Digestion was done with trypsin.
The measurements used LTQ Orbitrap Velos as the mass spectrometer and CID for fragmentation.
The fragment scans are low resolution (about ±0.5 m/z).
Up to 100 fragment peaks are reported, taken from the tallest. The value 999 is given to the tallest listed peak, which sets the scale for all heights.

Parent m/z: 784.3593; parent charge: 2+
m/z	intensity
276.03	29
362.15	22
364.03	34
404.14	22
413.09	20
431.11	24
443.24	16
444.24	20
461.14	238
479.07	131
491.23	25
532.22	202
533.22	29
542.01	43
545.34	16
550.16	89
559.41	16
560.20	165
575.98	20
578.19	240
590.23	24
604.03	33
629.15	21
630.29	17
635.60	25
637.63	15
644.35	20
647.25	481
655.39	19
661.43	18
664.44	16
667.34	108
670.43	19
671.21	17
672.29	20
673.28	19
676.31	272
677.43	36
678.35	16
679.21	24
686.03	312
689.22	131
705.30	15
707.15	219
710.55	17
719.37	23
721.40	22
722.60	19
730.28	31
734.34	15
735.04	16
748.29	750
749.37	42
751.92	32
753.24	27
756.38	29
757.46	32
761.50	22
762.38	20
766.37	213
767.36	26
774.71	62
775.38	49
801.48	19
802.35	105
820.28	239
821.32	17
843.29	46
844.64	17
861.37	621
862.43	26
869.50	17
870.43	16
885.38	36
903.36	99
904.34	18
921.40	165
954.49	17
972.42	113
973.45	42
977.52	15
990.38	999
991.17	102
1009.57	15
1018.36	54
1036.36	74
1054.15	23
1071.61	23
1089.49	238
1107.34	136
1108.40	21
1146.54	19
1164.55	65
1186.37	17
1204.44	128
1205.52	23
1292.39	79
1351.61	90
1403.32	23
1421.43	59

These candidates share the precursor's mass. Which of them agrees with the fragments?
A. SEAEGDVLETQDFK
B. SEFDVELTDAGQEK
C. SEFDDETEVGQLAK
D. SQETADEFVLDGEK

Candidate B: SEFDVELTDAGQEK. How many b and y ions match? 6 for A, 25 for B, 8 for C and 5 for D.

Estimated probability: 99%
Assignments:
- 990.38: y9
- 748.29: y7
- 861.37: y8
- 647.25: y6
- 676.31: y12 2+
- 578.19: b5
- 820.28: b7
- 461.14: y4 or b4-H2O
- 1089.49: y10
- 707.15: b6
- 532.22: y5
- 921.40: b8
- 560.20: b5-H2O
- 1107.34: b10
- 689.22: b6-H2O
- 479.07: b4
- 1204.44: y11
- 972.42: y9-H2O
- 667.34: y12-H2O 2+
- 802.35: b7-H2O
- 903.36: b8-H2O
- 1351.61: y12
- 550.16: a5
- 1292.39: b12
- 1036.36: b9
- 1164.55: b11
- 1421.43: b13
- 1018.36: b9-H2O
- 775.38: parent-H2O 2+
- 843.29: y8-H2O
- 749.37: y7 isotope
- 364.03: b3
- 730.28: y7-H2O
- 533.22: y5 isotope
- 276.03: y2
- 862.43: y8 isotope
- 679.21: a6
- 1205.52: y11 isotope
- 1071.61: y10-H2O
- 404.14: y3
- 629.15: y6-H2O
- 1108.40: b10 isotope
- 904.34: b8-H2O isotope
- 821.32: b7 isotope